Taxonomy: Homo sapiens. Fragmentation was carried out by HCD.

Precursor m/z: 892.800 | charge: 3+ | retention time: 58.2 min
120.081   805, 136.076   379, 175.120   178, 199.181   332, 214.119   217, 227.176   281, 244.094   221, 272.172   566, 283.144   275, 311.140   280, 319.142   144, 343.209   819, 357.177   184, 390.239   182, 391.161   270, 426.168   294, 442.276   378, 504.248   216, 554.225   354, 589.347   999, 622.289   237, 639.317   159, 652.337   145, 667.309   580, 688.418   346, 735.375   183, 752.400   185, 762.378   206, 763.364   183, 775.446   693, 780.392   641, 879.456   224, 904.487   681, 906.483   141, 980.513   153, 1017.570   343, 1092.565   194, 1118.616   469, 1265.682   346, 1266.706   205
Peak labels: 175.12 y1; 272.17 y2; 343.21 y3; 442.28 y4; 589.35 y5; 688.42 y6; 775.45 y7; 904.49 y8; 1017.57 y9; 1118.62 y10; 1265.68 y11; 311.14 b2; 426.17 b3; 554.23 b4; 667.31 b5; 780.39 b6; 879.46 b7; 1092.57 b9; 762.38 b6-H2O; 763.36 b6-NH3; 283.14 a2; 639.32 a5; 752.40 a6; 199.18 internal IL-CO; 214.12 internal VN; 227.18 internal IL; 244.09 internal DQ; 319.14 internal GNF; 357.18 internal DQI; 391.16 internal FDQ; 504.25 internal FDQI; 120.08 Imm-F; 136.08 Imm-Y
Peptide: YFDQILVNVGNFFTLESVFVAPR at M+1
P(correct): 0.75
Close rivals: YFDQILVNVGN[Deamidated]FFTLESVFVAPR (prob. 0.15); anything else (prob. 0.10)
Source protein: Cerebellin-4 (CBLN4, Q9NTU7) | Position in protein: 94-116 | Taxon: Homo sapiens | Observed mass: 2675.378 Da (M+1 peak)